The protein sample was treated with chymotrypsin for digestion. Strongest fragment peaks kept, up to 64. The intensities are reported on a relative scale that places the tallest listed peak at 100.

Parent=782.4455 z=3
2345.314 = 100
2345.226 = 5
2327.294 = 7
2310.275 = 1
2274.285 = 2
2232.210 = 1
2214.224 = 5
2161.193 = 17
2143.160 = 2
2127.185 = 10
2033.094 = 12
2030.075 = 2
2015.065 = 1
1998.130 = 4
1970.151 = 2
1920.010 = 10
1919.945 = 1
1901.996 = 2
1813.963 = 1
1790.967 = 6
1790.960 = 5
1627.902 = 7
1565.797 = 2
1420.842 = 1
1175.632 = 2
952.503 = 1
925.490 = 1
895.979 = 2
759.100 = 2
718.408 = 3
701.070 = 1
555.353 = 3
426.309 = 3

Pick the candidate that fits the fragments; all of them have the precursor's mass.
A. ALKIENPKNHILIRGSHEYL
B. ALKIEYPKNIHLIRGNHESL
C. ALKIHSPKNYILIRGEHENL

B.

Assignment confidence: 0.99
Annotation:
- b4, 426.31
- b5, 555.35
- b6, 718.41
- y15^2+, 895.98
- y8, 925.49
- y10, 1175.63
- b12, 1420.84
- y14, 1627.90
- y15, 1790.97
- y16-H2O, 1902.00
- y16, 1920.01
- a17, 1970.15
- b17, 1998.13
- y17-H2O, 2015.07
- y17, 2033.09
- b18, 2127.19
- y18-H2O, 2143.16
- y18, 2161.19
- b19, 2214.22
- y19, 2274.29
- parent, 2345.31